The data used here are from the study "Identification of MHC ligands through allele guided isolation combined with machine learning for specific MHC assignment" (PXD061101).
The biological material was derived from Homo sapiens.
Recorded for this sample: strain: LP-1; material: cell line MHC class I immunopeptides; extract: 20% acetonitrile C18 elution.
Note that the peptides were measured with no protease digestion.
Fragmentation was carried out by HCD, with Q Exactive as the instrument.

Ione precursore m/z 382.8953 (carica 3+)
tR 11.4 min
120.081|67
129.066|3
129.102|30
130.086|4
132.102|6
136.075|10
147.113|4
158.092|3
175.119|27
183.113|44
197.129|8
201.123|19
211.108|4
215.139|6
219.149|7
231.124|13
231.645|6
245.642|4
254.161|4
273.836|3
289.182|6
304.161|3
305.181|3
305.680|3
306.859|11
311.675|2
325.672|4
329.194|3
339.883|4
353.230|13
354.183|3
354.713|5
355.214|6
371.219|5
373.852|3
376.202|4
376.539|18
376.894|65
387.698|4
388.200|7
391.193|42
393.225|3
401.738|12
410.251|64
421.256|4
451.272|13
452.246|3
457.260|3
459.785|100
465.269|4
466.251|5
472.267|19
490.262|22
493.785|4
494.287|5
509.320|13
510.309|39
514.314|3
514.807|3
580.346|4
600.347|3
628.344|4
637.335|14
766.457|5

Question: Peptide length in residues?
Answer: 9 residues in total.

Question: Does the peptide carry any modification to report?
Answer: Negative.

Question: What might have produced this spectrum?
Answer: EVVNKRFVR (high, 99%)

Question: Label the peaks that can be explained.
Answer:
- 120.08: imm. F
- 158.09: y1-NH3
- 175.12: y1
- 201.12: a2
- 211.11: b2-H2O
- 273.84: y6 3+
- 289.18: y4 2+
- 306.86: y7 3+
- 339.88: y8 3+
- 353.23: y5 2+
- 354.71: b6-H2O 2+
- 376.89: p-H2O 3+
- 401.74: y6-NH3 2+
- 410.25: y6 2+
- 421.26: y3
- 451.27: y7-NH3 2+
- 459.79: y7 2+
- 509.32: y8 2+